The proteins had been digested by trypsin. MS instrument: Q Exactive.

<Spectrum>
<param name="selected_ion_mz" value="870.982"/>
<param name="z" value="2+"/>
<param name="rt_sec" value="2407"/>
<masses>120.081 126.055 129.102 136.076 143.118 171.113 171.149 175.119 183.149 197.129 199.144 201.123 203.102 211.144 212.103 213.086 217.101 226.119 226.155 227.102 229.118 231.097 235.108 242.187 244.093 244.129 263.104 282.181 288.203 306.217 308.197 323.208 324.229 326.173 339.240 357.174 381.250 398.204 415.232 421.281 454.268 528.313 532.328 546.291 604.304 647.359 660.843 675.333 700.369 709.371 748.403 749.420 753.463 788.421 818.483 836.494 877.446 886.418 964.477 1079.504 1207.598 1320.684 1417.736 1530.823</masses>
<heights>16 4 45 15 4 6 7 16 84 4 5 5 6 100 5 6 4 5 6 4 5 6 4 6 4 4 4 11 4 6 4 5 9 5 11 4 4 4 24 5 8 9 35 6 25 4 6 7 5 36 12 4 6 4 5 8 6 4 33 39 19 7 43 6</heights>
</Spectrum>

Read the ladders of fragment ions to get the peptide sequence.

Since the precursor at m/z 870.982 has charge 2+, its neutral mass is 1739.949 Da.

y series, read from the C-terminus, starting from water plus a proton (19.018):
y1 175.119: +156.101 = R
y2 288.203: +113.084 = L/I
y4 532.328: +244.125 = possibly F + P, or L/I + M (order not shown)
y5 647.359: +115.031 = D
y6 748.403: +101.044 = T
y7 877.446: +129.043 = E
y8 964.477: +87.031 = S
y9 1079.504: +115.027 = D
y10 1207.598: +128.094 = K
y11 1320.684: +113.086 = L/I
y12 1417.736: +97.052 = P
y13 1530.823: +113.087 = L/I
From the last y ion to the intact peptide (MH+): 210.13 = possibly L/I + P (order not shown)

The b series is read from the N-terminus and starts from a proton (1.007):
b2 211.144: +210.137 = possibly L/I + P (order not shown)
b3 324.229: +113.085 = L/I
b4 421.281: +97.052 = P

Partial sequence: [210.137]LPLKDSETD[244.125]LR. I and L are not distinguished.

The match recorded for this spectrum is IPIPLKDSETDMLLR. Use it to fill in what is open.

210.137: IP, 210.137 by calculation
244.125: ML, 244.125 by calculation
The peptide's calculated mass is 1739.949 Da.

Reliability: 99%
Fragment annotation:
- 211.144: b2
- 183.149: a2
- 1417.736: y12
- 1079.504: y9
- 709.371: y12^2
- 532.328: y4
- 964.477: y8
- 604.304: y10^2
- 1207.598: y10
- 175.119: y1
- 748.403: y6
- 339.240: internal PLK
- 324.229: b3
- 454.268: internal PLKD
- 1320.684: y11
- 306.217: b3-18
- 242.187: internal LK
- 660.843: y11^2
- 877.446: y7
- 213.086: internal ET-18
- 231.097: internal ET
- 203.102: internal ET-28
- 1530.823: y13
- 421.281: b4
- 700.369: y12-18^2
- 244.129: internal KD
- 308.197: internal PIP
- 288.203: y2
- 647.359: y5